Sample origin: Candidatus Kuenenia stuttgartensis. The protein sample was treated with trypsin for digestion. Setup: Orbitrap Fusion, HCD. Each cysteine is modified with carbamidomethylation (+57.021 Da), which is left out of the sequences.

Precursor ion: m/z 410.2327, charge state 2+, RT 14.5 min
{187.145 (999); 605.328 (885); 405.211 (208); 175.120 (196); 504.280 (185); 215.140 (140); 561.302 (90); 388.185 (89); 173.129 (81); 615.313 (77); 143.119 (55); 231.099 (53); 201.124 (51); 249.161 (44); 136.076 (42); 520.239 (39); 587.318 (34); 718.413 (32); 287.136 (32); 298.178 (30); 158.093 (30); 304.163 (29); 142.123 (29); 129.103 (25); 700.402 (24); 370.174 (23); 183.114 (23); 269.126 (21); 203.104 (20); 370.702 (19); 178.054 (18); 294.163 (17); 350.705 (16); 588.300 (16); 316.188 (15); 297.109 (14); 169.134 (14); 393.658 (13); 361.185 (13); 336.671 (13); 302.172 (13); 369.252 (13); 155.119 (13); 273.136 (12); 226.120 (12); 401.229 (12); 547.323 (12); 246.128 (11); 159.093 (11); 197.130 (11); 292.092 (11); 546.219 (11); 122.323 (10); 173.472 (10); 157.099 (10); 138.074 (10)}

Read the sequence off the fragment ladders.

The 2+ precursor ion, m/z 410.2327, has neutral mass 818.451 Da.

Stepping through the y ions from the C-terminus, beginning from water plus a proton (19.018):
y1 175.120: +156.102 = R
y2 304.163: +129.043 = E
y3 405.211: +101.048 = T
y4 504.280: +99.069 = V
y5 605.328: +101.048 = T
y6 718.413: +113.085 = L/I
Subtract the last y ion from the whole peptide (MH+): 101.05 = T

From a start of one proton (1.007), the b ions read from the N-terminal end:
b2 215.140: +214.133 = a gap that could be L/I + T
b3 316.188: +101.048 = T

TLTVTER is the matched peptide, and its calculated mass is 818.450 Da. These steps cannot tell L from I.

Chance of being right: 0.99
Ion assignments:
  175.120 y1
  304.163 y2
  405.211 y3
  504.280 y4
  605.328 y5
  718.413 y6
  215.140 b2
  316.188 b3
  158.093 y1-NH3
  287.136 y2-NH3
  388.185 y3-NH3
  587.318 y5-H2O
  588.300 y5-NH3
  294.163 y5-H2O^2+
  700.402 y6-H2O
  350.705 y6-H2O^2+
  197.130 b2-H2O
  298.178 b3-H2O
  187.145 a2
  401.229 parent-H2O^2+
  173.129 int(TV-CO)
  183.114 int(TV-H2O)
  201.124 int(TV)
  203.104 int(TE-CO)
  231.099 int(TE)
  302.172 int(TVT)